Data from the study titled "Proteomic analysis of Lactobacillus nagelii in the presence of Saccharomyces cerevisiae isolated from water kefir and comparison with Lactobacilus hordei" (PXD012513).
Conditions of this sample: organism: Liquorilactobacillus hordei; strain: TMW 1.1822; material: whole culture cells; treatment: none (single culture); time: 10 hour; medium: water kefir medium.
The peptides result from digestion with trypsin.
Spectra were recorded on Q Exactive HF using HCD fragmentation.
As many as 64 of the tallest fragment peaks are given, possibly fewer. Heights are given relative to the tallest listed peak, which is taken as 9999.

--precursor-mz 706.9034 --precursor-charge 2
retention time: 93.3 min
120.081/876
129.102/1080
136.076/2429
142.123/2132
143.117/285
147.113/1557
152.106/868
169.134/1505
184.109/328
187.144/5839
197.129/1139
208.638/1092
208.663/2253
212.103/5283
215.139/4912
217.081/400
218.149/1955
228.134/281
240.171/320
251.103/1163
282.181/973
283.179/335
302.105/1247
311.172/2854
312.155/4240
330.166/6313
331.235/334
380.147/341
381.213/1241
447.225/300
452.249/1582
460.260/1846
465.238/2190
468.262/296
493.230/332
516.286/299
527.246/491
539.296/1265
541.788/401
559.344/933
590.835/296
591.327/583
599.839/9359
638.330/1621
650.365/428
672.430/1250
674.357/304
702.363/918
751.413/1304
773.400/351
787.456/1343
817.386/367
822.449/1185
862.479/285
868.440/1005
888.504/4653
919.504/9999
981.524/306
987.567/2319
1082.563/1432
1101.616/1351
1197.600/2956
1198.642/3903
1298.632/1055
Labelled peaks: y1 +K 147.113, y2 +A 218.149, y3 +I 331.235, y5 +VE 559.344, y6 +I 672.430, y7 +D 787.456, y8 +T 888.504, y9 +V 987.567, y10 +N 1101.616, y11++ +P 599.839, y12++ +T 650.365, b2 +LT 215.139, b10 1082.563, y1-H2O 129.102, y11-H2O++ 590.835, y11-NH3++ 591.327, b2-H2O 197.129, a2 187.144, internal PNV 311.172, internal PNVTD 527.246
Match: LTPNVTDIVEIAK (secure, 99%)
Modified residues: none | Formula: C63H109N15O21 | Precursor error: +0.0 ppm | Bond coverage: 11 of 12 | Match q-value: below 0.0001 | Source protein: Dihydroorotate dehydrogenase (pyrD, A0A3Q8CCR9) | Order not shown by the fragments: V9-E10
Probable co-eluting peptide: LTDYPALWAYAK (2+, m/z 706.37): b3 330.166, y3 381.213, y4 452.249, b4 493.230, y5 638.330, y6 751.413, y7 822.449, y8 919.504, y10 1197.600